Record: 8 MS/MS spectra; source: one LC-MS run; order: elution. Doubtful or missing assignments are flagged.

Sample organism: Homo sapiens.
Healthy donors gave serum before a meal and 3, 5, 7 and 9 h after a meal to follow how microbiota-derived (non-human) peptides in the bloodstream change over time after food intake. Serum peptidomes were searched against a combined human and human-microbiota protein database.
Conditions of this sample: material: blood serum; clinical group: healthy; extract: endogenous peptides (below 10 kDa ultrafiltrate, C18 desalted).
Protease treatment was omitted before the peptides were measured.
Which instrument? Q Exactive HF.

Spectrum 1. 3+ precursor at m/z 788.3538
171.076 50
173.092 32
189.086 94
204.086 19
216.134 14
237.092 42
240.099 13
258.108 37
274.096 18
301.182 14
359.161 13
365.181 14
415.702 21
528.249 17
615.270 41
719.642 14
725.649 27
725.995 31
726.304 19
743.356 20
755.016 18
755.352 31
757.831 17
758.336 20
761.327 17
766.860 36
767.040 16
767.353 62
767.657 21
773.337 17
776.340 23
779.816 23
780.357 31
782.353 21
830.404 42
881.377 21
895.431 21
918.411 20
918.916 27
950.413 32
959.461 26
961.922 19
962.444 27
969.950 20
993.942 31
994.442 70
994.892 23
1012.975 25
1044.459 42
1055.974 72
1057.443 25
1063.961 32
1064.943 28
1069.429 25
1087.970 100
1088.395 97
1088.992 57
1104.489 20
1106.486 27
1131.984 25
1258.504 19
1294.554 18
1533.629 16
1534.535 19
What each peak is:
y_2+	237.092
y_3+	365.181
y_4+	528.249
y_5+	615.270
y_6+	743.356
y_7+	830.404
y_7++	415.702
y_8+	959.461
y_16++	950.413
y_17++	993.942
y_18++	1044.459
y_19++	1087.970
b_2+	189.086
b_10+	1069.429
b_14+	1533.629
b_17++	918.411
b_19++	1063.961
y_2-CH4SO+	173.092
y_19-CH4SO++	1055.974
b_2-H2O+	171.076
b_3-H2O+	258.108
b_4-H2O+	359.161
precursor-H2O+++	782.353
b_17++ 13C	918.916
y_17++ 13C	994.442
Interpretation: TSSTSYNRGDSTFESKSYKM[+15.9949]A
Est. probability: 0.99

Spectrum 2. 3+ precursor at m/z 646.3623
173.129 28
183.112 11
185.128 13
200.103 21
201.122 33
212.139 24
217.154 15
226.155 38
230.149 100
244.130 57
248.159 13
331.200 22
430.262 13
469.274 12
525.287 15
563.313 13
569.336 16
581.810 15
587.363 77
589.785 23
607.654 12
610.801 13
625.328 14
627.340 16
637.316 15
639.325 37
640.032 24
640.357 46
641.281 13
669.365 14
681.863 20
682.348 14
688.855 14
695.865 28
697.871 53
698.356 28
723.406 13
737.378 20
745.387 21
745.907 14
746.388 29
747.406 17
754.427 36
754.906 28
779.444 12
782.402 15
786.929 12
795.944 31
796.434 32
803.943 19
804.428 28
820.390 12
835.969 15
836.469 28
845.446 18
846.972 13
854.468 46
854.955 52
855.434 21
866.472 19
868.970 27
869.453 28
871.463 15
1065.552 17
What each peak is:
y_2+	217.154
y_10++	563.313
y_12++	669.365
y_13++	697.871
y_15++	803.943
y_16++	854.468
b_2+	230.149
b_3+	331.200
b_4+	430.262
b_13++	681.863
b_15++	796.434
y_13-H2O++	688.855
y_14-NH3++	745.907
y_16-H2O++	845.446
b_2-H2O+	212.139
precursor-H2O+++	640.357
Interpretation: TKTVIGPDGHKEVTKEVV
Est. probability: 0.99

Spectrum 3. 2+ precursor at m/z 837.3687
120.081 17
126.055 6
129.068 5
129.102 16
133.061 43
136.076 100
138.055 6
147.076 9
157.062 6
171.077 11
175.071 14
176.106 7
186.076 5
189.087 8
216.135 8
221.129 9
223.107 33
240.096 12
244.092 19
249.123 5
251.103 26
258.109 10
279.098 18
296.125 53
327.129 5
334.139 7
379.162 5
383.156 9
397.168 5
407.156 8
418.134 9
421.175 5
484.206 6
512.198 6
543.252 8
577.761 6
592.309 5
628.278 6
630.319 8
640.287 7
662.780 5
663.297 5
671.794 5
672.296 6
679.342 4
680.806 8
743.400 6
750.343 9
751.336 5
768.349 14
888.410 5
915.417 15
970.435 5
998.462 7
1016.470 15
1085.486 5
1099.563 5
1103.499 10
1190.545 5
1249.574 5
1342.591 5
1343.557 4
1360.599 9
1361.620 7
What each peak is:
y_1+	133.061
y_2+	296.125
y_3+	383.156
y_4+	484.206
y_11+	1249.574
y_13++	750.343
b_2+	175.071
b_5+	512.198
b_6+	640.287
b_7+	768.349
b_8+	915.417
b_9+	1016.470
b_10+	1103.499
b_11+	1190.545
y_2-NH3+	279.098
b_2-H2O+	157.062
b_3-H2O+	244.092
b_4-H2O+	407.156
b_7-NH3+	751.336
b_9-H2O+	998.462
b_10-H2O+	1085.486
b_10-H2O++	543.252
b_13-H2O+	1360.599
b_13-H2O++	680.806
a_2+	147.076
TS-H2O internal	171.077
TS internal	189.087
SK internal	216.135
FT-CO internal	221.129
SY-CO internal	223.107
FT internal	249.123
SY internal	251.103
Imm-F	120.081
Imm-Y	136.076
Interpretation: SSSYSKQFTSSTSYN
Est. probability: 0.99

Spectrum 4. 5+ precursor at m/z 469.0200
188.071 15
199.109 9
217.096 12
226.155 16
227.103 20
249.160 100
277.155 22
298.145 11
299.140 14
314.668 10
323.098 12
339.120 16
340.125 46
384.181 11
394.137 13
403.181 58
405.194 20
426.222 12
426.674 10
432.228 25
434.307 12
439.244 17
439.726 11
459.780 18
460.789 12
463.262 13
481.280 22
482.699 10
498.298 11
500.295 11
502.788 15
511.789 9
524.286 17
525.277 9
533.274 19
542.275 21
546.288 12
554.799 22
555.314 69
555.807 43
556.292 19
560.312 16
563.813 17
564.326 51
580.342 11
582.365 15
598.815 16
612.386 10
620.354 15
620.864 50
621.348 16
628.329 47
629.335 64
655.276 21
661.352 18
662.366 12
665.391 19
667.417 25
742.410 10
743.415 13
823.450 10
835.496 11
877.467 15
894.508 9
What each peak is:
y_4+	432.228
y_5+	560.312
y_6+	661.352
y_10++	542.275
y_11++	598.815
y_14+++	533.274
b_9-H2O++	482.699
Interpretation: TSSDHTDHTYLSSTFTKGERA
Est. probability: 0.90

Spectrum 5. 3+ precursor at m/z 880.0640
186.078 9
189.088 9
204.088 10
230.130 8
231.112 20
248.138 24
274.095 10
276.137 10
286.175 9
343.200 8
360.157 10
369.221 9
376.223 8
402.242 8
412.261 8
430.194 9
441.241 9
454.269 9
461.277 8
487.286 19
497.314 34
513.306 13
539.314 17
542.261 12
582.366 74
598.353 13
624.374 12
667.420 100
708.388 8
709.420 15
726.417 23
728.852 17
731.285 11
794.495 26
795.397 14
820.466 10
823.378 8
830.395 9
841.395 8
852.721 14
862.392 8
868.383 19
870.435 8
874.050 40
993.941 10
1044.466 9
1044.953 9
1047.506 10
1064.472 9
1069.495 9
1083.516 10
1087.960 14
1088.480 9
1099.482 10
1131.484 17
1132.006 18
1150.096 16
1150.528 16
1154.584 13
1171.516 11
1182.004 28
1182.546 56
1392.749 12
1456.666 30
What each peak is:
y_7+	830.395
y_17++	993.941
y_18++	1044.466
y_19++	1087.960
y_20++	1131.484
y_21++	1182.004
b_2+	276.137
y_9-H2O+	1088.480
b_3-NH3+	360.157
a_2+	248.138
precursor-H2O+++	874.050
Interpretation: QFTSSTSYNRGDSTFESKSYKM[+15.9949]A
Est. probability: 0.60

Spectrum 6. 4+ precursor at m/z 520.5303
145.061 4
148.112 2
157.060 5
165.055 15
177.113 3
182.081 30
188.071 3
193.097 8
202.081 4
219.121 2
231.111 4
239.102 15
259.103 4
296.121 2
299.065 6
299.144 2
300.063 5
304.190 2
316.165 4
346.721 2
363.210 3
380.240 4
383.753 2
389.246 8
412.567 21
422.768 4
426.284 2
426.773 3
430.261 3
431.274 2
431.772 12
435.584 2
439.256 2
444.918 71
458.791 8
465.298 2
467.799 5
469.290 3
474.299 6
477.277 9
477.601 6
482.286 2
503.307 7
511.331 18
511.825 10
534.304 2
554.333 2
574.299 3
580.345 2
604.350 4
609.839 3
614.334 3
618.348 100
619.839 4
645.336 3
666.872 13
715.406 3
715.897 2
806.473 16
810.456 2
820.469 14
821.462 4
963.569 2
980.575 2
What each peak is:
y_1+	182.081
y_2+	239.102
y_3+	296.121
b_5+	614.334
b_9++	534.304
b_11++	618.348
b_11+++	412.567
b_12++	666.872
b_12+++	444.918
b_13++	715.406
b_13+++	477.277
b_15++	820.469
b_11-NH3++	609.839
SG internal	145.061
SGG internal	202.081
SGGG internal	259.103
Interpretation: KREEAPSLRPAPPPISGGGY
Est. probability: 0.90

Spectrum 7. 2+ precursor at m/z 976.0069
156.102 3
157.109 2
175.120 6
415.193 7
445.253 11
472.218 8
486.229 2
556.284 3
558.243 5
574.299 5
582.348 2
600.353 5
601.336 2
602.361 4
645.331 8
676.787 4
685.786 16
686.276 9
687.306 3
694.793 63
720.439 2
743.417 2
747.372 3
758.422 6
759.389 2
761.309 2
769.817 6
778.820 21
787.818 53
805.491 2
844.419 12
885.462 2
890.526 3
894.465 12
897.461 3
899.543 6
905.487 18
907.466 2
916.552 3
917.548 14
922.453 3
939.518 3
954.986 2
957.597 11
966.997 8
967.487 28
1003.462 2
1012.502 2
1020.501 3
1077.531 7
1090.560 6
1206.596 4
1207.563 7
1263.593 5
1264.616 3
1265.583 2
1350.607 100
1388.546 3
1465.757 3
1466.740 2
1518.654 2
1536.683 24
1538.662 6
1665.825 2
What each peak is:
y_8+	747.372
y_9+	844.419
y_11+	1012.502
y_15+	1465.757
b_3+	415.193
b_4+	486.229
b_8+	939.518
b_18++	885.462
y_10-H2O+	897.461
b_10-NH3+	1090.560
precursor-H2O++	966.997
precursor-NH3++	967.487
Interpretation: REEAPSLRPAPPPISGGGY
Est. probability: 0.90

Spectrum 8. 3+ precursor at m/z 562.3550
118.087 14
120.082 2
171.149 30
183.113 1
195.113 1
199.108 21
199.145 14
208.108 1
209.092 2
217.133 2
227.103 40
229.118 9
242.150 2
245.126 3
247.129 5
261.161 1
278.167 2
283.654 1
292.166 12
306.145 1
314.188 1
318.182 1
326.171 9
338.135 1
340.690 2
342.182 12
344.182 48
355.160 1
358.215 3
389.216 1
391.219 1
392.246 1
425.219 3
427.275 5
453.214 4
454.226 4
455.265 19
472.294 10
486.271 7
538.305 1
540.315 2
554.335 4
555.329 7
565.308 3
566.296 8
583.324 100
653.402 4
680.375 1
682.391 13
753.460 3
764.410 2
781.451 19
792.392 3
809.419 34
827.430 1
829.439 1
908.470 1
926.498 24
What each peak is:
b_2+	195.113
b_3+	292.166
b_4+	389.216
b_5+	486.271
b_6+	583.324
b_7+	680.375
b_6-H2O+	565.308
a_6+	555.329
Interpretation: PPPPPPPPPARLLLLL
Est. probability: 0.90